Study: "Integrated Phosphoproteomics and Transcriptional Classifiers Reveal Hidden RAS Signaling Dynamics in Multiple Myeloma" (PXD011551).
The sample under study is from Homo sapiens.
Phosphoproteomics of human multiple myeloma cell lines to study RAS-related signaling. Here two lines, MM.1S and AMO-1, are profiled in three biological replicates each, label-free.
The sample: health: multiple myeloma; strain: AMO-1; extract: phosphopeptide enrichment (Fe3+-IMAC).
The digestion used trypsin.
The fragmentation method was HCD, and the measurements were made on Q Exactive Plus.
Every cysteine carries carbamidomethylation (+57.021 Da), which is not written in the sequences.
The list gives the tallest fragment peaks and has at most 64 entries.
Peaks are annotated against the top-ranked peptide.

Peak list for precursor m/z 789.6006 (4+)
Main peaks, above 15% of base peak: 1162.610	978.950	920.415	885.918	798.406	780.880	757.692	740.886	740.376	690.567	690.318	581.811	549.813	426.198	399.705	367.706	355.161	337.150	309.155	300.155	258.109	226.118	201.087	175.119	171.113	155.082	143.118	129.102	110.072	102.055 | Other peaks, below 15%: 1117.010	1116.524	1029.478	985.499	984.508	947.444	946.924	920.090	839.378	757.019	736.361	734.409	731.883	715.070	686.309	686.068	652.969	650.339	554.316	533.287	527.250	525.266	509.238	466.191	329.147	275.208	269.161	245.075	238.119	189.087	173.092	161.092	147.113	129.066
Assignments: y1 +R (175.119) | y4 +HNK (554.316) | y6 +PM(+15.99) (798.406) | y6 2+ (399.705) | y9 2+ +PAV (533.287) | y10 +P (1162.610) | y10 2+ (581.811) | y11 2+ +H (650.339) | b2 +VA (171.113) | b3 +E (300.155) | b6 +PGA (525.266) | y6-CH4SO (734.409) | y6-CH4SO 2+ (367.706) | y10-CH4SO 2+ (549.813) | y16-H3PO4 2+ (885.918) | y18-H3PO4 2+ (978.950) | y19-H3PO4 2+ (1029.478) | a2 (143.118) | int(PGA) (226.118) | int(GAE) (258.109) | int(GAEA) (329.147) | int(AEPG) (355.161) | int(PGAEA) (426.198) | immonium E (102.055) | immonium H (110.072)
Putative peptide: VAEPGAEATSSTGEES(+79.97)GSEHPPAVPM(+15.99)HNKR (confidence 60%); VAEPGAEATSSTGEESGS(+79.97)EHPPAVPM(+15.99)HNKR (confidence 30%)
Localization is not certain.
Taxon: Homo sapiens